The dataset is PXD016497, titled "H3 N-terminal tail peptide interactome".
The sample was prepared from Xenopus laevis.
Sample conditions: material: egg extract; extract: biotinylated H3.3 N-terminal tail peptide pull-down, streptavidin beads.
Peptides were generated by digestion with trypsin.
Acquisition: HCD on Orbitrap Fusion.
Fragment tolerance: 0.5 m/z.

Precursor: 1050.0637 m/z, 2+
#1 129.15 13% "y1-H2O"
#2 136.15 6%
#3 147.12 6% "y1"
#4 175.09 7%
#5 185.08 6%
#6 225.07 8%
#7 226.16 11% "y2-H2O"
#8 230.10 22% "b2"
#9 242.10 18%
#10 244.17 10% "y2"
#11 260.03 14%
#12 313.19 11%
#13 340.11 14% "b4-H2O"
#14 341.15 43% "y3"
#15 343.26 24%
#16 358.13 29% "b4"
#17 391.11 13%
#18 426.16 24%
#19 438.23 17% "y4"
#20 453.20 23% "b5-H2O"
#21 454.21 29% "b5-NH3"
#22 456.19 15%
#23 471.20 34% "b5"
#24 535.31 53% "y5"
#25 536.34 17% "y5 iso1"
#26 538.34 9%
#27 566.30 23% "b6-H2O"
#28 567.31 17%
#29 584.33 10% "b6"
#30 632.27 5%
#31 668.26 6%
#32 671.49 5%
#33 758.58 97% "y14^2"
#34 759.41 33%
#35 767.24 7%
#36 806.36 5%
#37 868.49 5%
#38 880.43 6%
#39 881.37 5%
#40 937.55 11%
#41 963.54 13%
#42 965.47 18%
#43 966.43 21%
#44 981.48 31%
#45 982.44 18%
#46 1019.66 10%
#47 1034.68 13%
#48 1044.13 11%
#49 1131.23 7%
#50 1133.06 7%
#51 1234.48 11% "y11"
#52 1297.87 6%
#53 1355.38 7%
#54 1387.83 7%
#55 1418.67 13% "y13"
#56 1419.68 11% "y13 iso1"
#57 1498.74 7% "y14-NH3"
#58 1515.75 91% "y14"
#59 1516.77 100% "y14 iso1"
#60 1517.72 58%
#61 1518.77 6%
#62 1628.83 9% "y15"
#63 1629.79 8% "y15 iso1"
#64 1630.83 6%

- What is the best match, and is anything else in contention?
  QTGAILPPSPQMEITPPPPK
ID confidence: 0.99